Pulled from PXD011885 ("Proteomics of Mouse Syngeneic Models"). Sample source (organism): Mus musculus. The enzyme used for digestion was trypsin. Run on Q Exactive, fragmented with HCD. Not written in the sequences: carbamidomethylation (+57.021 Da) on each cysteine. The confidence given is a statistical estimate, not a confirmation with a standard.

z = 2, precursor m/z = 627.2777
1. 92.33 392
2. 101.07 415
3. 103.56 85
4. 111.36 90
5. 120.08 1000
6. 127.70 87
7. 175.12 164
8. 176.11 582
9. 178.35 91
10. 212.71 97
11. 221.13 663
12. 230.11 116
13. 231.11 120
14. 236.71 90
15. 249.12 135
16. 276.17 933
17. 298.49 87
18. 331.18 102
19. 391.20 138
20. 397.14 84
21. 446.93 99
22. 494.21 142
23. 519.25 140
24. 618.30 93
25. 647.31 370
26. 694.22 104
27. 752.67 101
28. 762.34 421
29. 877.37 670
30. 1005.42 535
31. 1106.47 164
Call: FTQDDQQDTR 99%
Theoretical neutral mass: 1252.5320 Da; Mass error: +7.0 ppm; Matched intensity: 74%; Cleavages seen: 9 of 9; Source protein: DNA replication licensing factor MCM3 (Mcm3, P25206); Position in protein: 534-543; Protein's organism: Mus musculus; Observed mass: 1252.541 Da; Specificity: one end was not made by the enzyme
Explained peaks:
1. 92.33 392 "?"
2. 101.07 415 "imm Q"
3. 103.56 85 "?"
4. 111.36 90 "?"
5. 120.08 1000 "imm F"
6. 127.70 87 "?"
7. 175.12 164 "y1"
8. 176.11 582 "?"
9. 178.35 91 "?"
10. 212.71 97 "?"
11. 221.13 663 "a2"
12. 230.11 116 "int TQ"
13. 231.11 120 "b2-H2O"
14. 236.71 90 "?"
15. 249.12 135 "b2"
16. 276.17 933 "y2"
17. 298.49 87 "?"
18. 331.18 102 "?"
19. 391.20 138 "y3"
20. 397.14 84 "?"
21. 446.93 99 "?"
22. 494.21 142 "y8-H2O++"
23. 519.25 140 "y4"
24. 618.30 93 "?"
25. 647.31 370 "y5"
26. 694.22 104 "?"
27. 752.67 101 "?"
28. 762.34 421 "y6"
29. 877.37 670 "y7"
30. 1005.42 535 "y8"
31. 1106.47 164 "y9"